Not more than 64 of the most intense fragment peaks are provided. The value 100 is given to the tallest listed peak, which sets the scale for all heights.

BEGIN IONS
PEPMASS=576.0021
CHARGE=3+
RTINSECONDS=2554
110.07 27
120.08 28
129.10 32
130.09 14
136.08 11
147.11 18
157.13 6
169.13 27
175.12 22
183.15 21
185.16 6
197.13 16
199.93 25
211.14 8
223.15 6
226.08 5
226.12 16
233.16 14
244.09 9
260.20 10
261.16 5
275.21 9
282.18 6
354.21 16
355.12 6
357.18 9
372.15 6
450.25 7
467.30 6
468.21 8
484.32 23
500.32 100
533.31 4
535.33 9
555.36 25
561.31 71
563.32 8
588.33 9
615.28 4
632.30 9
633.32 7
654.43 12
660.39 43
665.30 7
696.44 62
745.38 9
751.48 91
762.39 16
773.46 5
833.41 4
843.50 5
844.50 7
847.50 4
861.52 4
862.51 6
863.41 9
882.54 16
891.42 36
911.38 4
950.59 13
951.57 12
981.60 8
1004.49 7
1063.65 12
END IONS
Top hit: IFQNELVSVPVPQKK
Certainty: 0.99
PTMs: none
Formula: C80H132N20O22
Monoisotopic mass: 1724.9825 Da
Precursor error: +1.1 ppm
Explained intensity: 38%
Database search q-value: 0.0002
Protein: acetyl-CoA C-acetyltransferase (LOC726218, A0A7M7MX98)
Species: Apis mellifera
Order not fixed by the main ion series: I1-F2, Q3-E5, S8-V9, P10-V11, P12-Q13
Peak labels: 120.08 (immonium F); 129.10 (y1-H2O+); 130.09 (y1-NH3+); 147.11 (y1+); 233.16 (a2+); 261.16 (b2+); 275.21 (y2+); 354.21 (PQK internal); 357.18 (NEL internal); 372.15 (QNE internal); 500.32 (y4+); 615.28 (b5-NH3+); 632.30 (b5+); 660.39 (y12-H2O++); 696.44 (y6+); 745.38 (b6+); 882.54 (y8+); 981.60 (y9+)

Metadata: Species: Apis mellifera. The proteins were cleaved with trypsin. Instrument used: Q Exactive.